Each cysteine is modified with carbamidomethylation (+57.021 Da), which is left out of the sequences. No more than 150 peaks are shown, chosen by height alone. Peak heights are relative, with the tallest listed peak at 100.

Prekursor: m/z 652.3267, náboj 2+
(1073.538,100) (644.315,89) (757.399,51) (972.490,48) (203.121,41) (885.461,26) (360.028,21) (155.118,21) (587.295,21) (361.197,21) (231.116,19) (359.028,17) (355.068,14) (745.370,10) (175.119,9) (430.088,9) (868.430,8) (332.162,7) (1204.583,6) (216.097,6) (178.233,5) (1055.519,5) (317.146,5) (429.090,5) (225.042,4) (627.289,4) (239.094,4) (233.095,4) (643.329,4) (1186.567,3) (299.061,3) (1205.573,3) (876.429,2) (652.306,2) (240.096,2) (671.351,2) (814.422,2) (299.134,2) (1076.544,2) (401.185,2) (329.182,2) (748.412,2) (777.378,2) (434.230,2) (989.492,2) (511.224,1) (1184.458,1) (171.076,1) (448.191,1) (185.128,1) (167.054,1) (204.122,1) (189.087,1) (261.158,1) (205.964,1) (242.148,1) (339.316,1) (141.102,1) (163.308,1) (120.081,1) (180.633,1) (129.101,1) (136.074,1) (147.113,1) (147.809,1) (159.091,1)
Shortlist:
- VMTSQLGPEWR (99%)
Elemental formula: C57H90N16O17S | Explained intensity: 76% | Bonds covered: 9 of 10 | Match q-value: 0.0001 | From protein: Atypical kinase COQ8B, mitochondrial-like (LOC113500061, A0A7E5W7P9) | Location: 321-331 | Protein's organism: Trichoplusia ni | Precursor neutral mass: 1302.639 Da
Fragment ions: 159.091 = imm(W), 171.076 = internal TS-H2O, 175.119 = y1+, 189.087 = internal TS, 203.121 = a2+, 204.122 = a2+ iso1, 216.097 = internal SQ, 231.116 = b2+, 233.095 = internal MT, 242.148 = internal QL, 299.134 = internal TSQ-H2O, 317.146 = internal TSQ, 329.182 = internal SQL, 332.162 = b3+, 361.197 = y2+, 401.185 = b4-H2O+, 434.230 = y7-H2O++, 587.295 = y4+, 627.289 = y5-NH3+, 644.315 = y5+, 757.399 = y6+, 868.430 = y7-NH3+, 885.461 = y7+, 972.490 = y8+, 1055.519 = y9-H2O+, 1073.538 = y9+, 1186.567 = y10-H2O+, 1204.583 = y10+

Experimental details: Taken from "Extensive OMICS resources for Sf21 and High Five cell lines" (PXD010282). Species listed for the study: Spodoptera frugiperda and Trichoplusia ni. Digestion: trypsin. Fragments with a clear isotope pattern were recalculated as singly charged ions.